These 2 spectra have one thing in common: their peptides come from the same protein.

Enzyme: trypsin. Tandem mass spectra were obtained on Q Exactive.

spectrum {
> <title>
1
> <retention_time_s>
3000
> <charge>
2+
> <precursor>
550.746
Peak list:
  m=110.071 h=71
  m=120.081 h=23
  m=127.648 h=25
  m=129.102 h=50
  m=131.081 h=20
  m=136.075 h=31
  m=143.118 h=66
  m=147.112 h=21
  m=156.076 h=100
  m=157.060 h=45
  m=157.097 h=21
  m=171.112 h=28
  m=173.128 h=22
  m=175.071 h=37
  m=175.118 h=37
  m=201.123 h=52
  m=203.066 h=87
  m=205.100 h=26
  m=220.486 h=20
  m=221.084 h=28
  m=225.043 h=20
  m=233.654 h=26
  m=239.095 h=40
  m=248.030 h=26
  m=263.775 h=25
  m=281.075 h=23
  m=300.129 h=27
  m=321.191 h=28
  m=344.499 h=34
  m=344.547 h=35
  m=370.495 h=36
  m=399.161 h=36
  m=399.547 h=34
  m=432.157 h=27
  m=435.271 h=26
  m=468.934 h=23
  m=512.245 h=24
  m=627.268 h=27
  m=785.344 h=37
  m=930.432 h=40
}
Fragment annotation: y1 +H 156.08; y3 +NE 399.16; y4 +I 512.25; y5 +D 627.27; y7 +SA 785.34; b2 +SD 203.07; a2 175.07; H immonium 110.07
First choice: SDLSADINEH
Confidence in the match: very high

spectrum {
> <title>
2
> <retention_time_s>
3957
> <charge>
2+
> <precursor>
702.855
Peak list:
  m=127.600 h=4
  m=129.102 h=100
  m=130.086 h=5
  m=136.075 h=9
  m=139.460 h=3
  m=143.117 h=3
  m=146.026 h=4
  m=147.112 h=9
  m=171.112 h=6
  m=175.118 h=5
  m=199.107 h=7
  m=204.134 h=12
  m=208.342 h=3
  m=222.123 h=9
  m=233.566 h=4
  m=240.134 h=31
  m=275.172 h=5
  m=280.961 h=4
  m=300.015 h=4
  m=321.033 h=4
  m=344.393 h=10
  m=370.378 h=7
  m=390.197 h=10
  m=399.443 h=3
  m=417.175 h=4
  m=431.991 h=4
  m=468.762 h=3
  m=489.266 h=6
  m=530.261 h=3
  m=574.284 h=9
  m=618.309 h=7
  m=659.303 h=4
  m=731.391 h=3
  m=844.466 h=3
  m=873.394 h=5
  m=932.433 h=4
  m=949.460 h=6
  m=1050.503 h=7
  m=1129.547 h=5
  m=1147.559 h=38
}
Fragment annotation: y1 +K 147.11; y2 +G 204.13; y3 +A 275.17; y4 +D 390.20; y5 +V 489.27; y6 +E 618.31; y7 +L 731.39; y8 +W(diox) 949.46; y9 +T 1050.50; y10 +P 1147.56; y10++ 574.28; y1-H2O 129.10; y1-NH3 130.09; y8-NH3 932.43; y10-H2O 1129.55; b2-H2O 240.13; internal-PT-CO 171.11; internal-PT 199.11; internal-PTW(diox) 417.18; internal-PTW(diox)L 530.26; internal-PTW(diox)LE 659.30
First choice: EKPTW(diox)LEVDAGK
Confidence in the match: high

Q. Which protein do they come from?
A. Small ribosomal subunit protein uS4 (rpsD, P0A7W0, Escherichia coli).

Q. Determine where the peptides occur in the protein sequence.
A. EKPTWLEVDAGK (166-177), SDLSADINEH (189-198).

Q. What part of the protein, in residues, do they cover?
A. A total of 22 of 206 residues (11%).